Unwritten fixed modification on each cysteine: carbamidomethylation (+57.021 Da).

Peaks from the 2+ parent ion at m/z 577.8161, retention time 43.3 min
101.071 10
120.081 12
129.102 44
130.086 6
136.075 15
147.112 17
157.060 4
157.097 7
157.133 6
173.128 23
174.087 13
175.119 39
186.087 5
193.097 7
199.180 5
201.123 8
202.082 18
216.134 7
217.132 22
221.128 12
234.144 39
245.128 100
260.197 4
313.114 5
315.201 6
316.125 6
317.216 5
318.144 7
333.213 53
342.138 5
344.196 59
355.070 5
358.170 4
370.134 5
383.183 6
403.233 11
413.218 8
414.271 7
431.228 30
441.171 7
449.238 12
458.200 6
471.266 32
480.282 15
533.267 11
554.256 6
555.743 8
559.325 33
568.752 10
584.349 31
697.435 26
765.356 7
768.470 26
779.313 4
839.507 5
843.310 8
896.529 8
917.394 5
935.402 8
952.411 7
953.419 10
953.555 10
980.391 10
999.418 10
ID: NSGGAAILPAAGR
Certainty: 99%
PTMs: none | Monoisotopic mass: 1153.6204 Da | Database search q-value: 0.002 | Source protein: 2-hydroxyacyl-CoA lyase (AXG93_3114s1020, A0A176W849) | Location: 232-244 | Precursor neutral mass: 1153.618 Da | Cleavage: one end was not made by the enzyme
Peak labels: a2 (174.087), y1 (175.119), internal-GGA (186.087), b2 (202.082), b4 (316.125), b5-NH3 (370.134), b6-NH3 (441.171), b6 (458.200), y5 (471.266), b7-NH3 (554.256), y6 (584.349), y7 (697.435), y8 (768.470), y9 (839.507), y10 (896.529), y11 (953.555)

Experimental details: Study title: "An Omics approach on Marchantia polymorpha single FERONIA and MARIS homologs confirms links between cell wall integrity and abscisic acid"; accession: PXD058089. The sample material stems from Marchantia polymorpha. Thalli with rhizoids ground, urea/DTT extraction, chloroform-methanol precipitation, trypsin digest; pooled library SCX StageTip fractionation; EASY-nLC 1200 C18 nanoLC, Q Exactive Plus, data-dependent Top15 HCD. Recorded for this sample: run type: fraction series; material: thallus with rhizoids; pooled conditions: Tak-1, Tak-2, Mpfer-1, Mpmri-1; extract: strong cation exchange fractionation; fraction: SCX fraction 5. The proteins underwent trypsin digestion. The mass spectrometer used was Q Exactive Plus, with HCD as the fragmentation method.